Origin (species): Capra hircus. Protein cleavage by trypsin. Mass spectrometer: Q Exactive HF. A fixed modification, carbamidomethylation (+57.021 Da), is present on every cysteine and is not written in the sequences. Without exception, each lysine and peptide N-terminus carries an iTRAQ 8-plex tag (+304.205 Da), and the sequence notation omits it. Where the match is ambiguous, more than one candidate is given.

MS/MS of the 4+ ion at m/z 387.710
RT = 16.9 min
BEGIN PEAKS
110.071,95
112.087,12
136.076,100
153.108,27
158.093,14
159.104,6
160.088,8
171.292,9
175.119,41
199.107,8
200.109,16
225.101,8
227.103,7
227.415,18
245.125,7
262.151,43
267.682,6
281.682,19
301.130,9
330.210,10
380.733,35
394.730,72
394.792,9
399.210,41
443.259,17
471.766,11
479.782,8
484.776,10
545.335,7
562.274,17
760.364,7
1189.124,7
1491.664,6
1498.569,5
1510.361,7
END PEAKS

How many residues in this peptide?
It contains 10 residues.

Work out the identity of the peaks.
110.07  Imm-H
112.09  Imm-R-NH3
136.08  Imm-Y
158.09  y1-NH3
175.12  y1
199.11  internal-PT
200.11  y3(2+)
227.10  internal-PE
245.13  y2-NH3
262.15  y2
281.68  b2(2+)
301.13  internal-YH
330.21  b3(2+)
394.73  b4(2+)
399.21  y3
443.26  b5(2+)
484.78  b6-H2O(2+)
545.34  b2-NH3
562.27  y4

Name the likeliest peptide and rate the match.
TRPEPTYHSR
How sure: very strong, 99%

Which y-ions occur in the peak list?
y1, y2, y3 and y4.

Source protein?
Sterile alpha motif domain containing 4B (SAMD4B, A0A452G9I9), residues 160 to 169.

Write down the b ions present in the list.
b2, b3, b4 and b5.